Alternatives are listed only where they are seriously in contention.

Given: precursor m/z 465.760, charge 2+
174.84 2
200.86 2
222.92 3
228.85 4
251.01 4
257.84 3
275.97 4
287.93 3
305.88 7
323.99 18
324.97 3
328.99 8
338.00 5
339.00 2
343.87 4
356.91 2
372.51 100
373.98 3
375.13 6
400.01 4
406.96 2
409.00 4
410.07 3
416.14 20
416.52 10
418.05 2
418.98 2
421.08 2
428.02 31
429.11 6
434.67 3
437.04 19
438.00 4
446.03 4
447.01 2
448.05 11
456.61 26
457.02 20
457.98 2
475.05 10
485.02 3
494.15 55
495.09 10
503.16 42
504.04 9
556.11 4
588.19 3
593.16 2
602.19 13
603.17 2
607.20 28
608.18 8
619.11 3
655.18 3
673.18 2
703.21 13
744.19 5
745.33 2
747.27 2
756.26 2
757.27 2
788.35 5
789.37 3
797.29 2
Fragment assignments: [(323.99, "b3"), (338.00, "y2"), (372.51, "y6²⁺"), (416.14, "y7²⁺"), (437.04, "y3 or b4"), (456.61, "parent-H2O²⁺"), (494.15, "y4"), (495.09, "y4 isotope"), (593.16, "b6"), (607.20, "y5"), (608.18, "y5 isotope"), (744.19, "y6"), (745.33, "y6 isotope"), (756.26, "b7")]
Sequence: VSHIGVYR 0.99
Modified residues: none
Formula: C42H67N13O11
Cleavages seen: 6 of 7
Precursor neutral mass: 929.505 Da

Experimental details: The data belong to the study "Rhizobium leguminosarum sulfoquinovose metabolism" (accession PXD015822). The sample is from Rhizobium cf. leguminosarum. The digesting enzyme was trypsin. Acquisition: CID on LTQ Orbitrap Elite. Fragment masses are of low resolution, good to about 0.5 m/z.